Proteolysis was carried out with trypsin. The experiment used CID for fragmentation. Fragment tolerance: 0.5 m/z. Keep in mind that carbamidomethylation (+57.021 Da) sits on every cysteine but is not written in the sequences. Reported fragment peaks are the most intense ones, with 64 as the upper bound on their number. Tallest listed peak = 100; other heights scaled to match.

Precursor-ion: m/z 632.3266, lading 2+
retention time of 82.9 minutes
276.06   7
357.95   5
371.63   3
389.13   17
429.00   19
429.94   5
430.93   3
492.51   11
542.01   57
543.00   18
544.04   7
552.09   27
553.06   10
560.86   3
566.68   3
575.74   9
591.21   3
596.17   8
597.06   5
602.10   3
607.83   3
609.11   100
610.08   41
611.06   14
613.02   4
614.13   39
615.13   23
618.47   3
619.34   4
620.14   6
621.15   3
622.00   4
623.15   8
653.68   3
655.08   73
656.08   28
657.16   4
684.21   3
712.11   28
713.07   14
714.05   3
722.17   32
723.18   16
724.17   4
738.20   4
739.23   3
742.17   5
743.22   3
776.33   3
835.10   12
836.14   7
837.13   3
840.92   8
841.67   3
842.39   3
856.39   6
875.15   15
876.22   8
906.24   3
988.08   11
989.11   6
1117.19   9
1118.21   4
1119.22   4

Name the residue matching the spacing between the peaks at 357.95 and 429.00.
Spacing 71.05 -> alanine (A), residue mass 71.04.

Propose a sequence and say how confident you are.
[Acetyl]-AEDAILGYLEK (confidence 99%)

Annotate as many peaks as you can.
{"276.06": "y2", "357.95": "b3", "389.13": "y3", "429.00": "b4", "429.94": "b4 iso1", "542.01": "b5", "543.00": "b5 iso1", "552.09": "y4", "553.06": "y4 iso1", "575.74": "y10^2", "609.11": "y5", "610.08": "y5 iso1", "623.15": "precursor-H2O^2", "655.08": "b6", "656.08": "b6 iso1", "712.11": "b7", "713.07": "b7 iso1", "722.17": "y6", "723.18": "y6 iso1", "875.15": "b8", "876.22": "b8 iso1", "906.24": "y8", "1117.19": "b10", "1118.21": "b10 iso1"}

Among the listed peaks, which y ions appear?
y2, y3, y4, y5, y6, y8 and y10.

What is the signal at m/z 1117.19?
The peak at m/z 1117.19 is assigned to b10, which represents the first 10 residues (AEDAILGYLE), charge 1+.

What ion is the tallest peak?
That's y5 at m/z 609.11, in other words the last 5 residues (GYLEK), charge 1+.

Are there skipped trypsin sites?
No missed sites.